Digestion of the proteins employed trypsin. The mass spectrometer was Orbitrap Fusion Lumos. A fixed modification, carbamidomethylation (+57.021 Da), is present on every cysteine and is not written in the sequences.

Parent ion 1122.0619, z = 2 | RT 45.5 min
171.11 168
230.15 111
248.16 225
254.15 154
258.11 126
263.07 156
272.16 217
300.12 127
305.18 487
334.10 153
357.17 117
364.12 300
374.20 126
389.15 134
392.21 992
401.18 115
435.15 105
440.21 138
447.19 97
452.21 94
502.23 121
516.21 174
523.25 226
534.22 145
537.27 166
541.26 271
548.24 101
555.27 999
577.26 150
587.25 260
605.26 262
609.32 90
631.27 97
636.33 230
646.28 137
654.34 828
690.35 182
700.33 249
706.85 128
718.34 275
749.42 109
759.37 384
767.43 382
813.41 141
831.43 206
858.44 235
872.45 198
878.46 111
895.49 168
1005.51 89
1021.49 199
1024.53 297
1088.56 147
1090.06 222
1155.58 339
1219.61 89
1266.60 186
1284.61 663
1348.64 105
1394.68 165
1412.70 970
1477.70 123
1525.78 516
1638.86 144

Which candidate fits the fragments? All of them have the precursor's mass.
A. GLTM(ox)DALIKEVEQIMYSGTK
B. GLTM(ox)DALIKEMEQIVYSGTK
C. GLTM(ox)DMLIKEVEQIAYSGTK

It's B: GLTM(ox)DALIKEMEQIVYSGTK. Compare the matched b and y ions: 17 for A, 23 for B and 7 for C.

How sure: 99%
Fragment annotation: 171.11 is b2+, 230.15 is y2-H2O+, 248.16 is y2+, 254.15 is b3-H2O+, 258.11 is internal EQ, 263.07 is internal M(ox)D, 272.16 is b3+, 305.18 is y3+, 334.10 is internal M(ox)DA, 364.12 is internal TM(ox)D, 374.20 is y4-H2O+, 389.15 is internal MEQ, 392.21 is y4+, 401.18 is b4-H2O+, 435.15 is internal TM(ox)DA, 447.19 is internal M(ox)DAL, 502.23 is internal MEQI, 516.21 is b5-H2O+, 534.22 is b5+, 537.27 is y5-H2O+, 541.26 is b6-CH4SO+, 555.27 is y5+, 577.26 is a6+, 587.25 is b6-H2O+, 605.26 is b6+, 636.33 is y6-H2O+, 654.34 is y6+, 690.35 is a7+, 700.33 is b7-H2O+, 706.85 is y12++, 718.34 is b7+, 749.42 is y7-H2O+, 767.43 is y7+, 813.41 is b8-H2O+, 831.43 is b8+, 878.46 is y8-NH3+, 895.49 is y8+, 1024.53 is y9+, 1088.56 is b10+, 1090.06 is prec-CH4SO++, 1155.58 is y10+, 1219.61 is b11+, 1266.60 is y11-H2O+, 1284.61 is y11+, 1348.64 is b12+, 1394.68 is y12-H2O+, 1412.70 is y12+, 1525.78 is y13+, 1638.86 is y14+